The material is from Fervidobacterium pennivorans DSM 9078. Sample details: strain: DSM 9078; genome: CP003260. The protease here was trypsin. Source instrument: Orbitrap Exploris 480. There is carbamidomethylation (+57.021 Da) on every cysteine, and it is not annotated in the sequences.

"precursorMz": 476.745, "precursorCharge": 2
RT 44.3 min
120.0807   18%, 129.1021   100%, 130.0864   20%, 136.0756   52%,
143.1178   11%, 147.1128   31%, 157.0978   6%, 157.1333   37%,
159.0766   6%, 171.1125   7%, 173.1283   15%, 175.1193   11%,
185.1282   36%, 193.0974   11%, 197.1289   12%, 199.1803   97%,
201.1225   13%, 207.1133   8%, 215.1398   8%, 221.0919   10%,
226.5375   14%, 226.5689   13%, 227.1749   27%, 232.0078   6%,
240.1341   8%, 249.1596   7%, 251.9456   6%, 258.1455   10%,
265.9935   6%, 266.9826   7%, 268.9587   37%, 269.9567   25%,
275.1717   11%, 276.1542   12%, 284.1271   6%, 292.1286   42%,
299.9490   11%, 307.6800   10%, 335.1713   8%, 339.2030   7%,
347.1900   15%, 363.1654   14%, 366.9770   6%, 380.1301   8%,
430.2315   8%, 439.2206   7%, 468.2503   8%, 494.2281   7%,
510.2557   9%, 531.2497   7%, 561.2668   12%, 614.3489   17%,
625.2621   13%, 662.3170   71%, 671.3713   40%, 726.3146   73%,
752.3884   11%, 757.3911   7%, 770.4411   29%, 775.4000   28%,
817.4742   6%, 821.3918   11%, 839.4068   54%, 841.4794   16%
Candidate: ILTMM[+15.9949]AEK, strong, 95%
Modifications: oxidation on M5; Matched intensity: 47%; Bonds covered: 7 of 7; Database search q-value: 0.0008; Source protein: Ketoreductase domain-containing protein (Ferpe_0221, H9UA29); Residues: 192-199
Fragment ions: 129.1021 y(1)-H2O+, 130.0864 y(1)-NH3+, 147.1128 y(1)+, 199.1803 a(2)+, 227.1749 b(2)+, 258.1455 y(2)-H2O+, 276.1542 y(2)+, 347.1900 y(3)+, 380.1301 TMM[+15.9949] internal, 430.2315 y(4)-CH4SO+, 494.2281 y(4)+, 561.2668 y(5)-CH4SO+, 625.2621 y(5)+, 662.3170 y(6)-CH4SO+, 726.3146 y(6)+, 775.4000 y(7)-CH4SO+, 821.3918 y(7)-H2O+, 839.4068 y(7)+